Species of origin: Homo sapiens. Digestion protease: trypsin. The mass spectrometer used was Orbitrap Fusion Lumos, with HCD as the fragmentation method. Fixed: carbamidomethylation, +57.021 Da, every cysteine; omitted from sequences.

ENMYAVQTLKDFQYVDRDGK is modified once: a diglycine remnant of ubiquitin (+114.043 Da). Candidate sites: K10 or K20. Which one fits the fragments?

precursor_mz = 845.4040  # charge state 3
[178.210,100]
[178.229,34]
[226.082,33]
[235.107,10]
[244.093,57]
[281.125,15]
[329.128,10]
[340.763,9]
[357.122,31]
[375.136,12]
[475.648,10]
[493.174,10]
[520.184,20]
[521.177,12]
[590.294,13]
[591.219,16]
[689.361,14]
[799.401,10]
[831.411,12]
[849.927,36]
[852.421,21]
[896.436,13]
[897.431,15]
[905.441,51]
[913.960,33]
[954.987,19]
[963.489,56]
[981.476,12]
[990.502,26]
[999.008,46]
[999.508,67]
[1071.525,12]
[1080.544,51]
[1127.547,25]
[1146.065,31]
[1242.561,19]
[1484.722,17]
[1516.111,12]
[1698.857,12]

The site turns out to be K10: ENMYAVQTLK(gg)DFQYVDRDGK. When tested against y7 at 852.421, y9 at 1127.547 and y10 at 1242.561, the placement at K10 holds and the placement at K20 does not.

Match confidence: confident
Fragment annotation: 999.508 [y16 2+ 13C] | 244.093 [b2] | 963.489 [y15 2+] | 1080.544 [y17 2+] | 905.441 [y14-NH3 2+] | 999.008 [y16 2+] | 849.927 [y13 2+] | 226.082 [b2-H2O] | 913.960 [y14 2+] | 357.122 [b3-H2O] | 1146.065 [y18 2+] | 990.502 [y16-NH3 2+] | 1127.547 [y9] | 852.421 [y7] | 520.184 [b4-H2O] | 1242.561 [y10] | 954.987 [y15-NH3 2+] | 1484.722 [y11] | 591.219 [b5-H2O] | 689.361 [y6] | 590.294 [y5] | 1698.857 [y13] | 375.136 [b3] | 1071.525 [y17-H2O 2+] | 521.177 [b4-NH3] | 799.401 [y12 2+] | 235.107 [internal-YA]